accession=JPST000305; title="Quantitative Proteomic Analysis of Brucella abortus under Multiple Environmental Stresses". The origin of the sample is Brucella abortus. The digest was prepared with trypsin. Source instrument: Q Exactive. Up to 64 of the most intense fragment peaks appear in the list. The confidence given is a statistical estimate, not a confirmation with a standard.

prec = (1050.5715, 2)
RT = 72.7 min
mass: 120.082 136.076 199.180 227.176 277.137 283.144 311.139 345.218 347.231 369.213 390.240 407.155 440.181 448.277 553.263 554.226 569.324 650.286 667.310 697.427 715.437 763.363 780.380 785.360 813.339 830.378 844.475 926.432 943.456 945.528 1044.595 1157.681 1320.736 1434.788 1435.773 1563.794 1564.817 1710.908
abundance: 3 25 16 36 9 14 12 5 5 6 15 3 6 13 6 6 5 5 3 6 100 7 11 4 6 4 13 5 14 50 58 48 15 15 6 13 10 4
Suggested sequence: ILYFENYIVTEPGLTSLK
Conf.: near certain, 99%
Molecular formula: C100H154N20O29
Backbone bonds with an ion: 11 of 17
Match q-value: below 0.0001
Protein: DNA-directed RNA polymerase subunit beta' (rpoC, Q57CP9)
Protein's organism: Brucella abortus
Observed mass: 2099.128 Da
Fragment matches: 347.231 (y3), 448.277 (y4), 715.437 (y7), 844.475 (y8), 945.528 (y9), 1044.595 (y10), 1157.681 (y11), 1320.736 (y12), 1434.788 (y13), 1710.908 (y15), 227.176 (b2), 390.240 (b3), 943.456 (b7), 697.427 (y7-H2O), 763.363 (b6-NH3), 926.432 (b7-NH3), 199.180 (a2), 283.144 (int(YF-CO)), 311.139 (int(YF)), 369.213 (int(PGLT)), 407.155 (int(ENY)), 440.181 (int(YFE)), 554.226 (int(YFEN)), 120.082 (Imm-F), 136.076 (Imm-Y)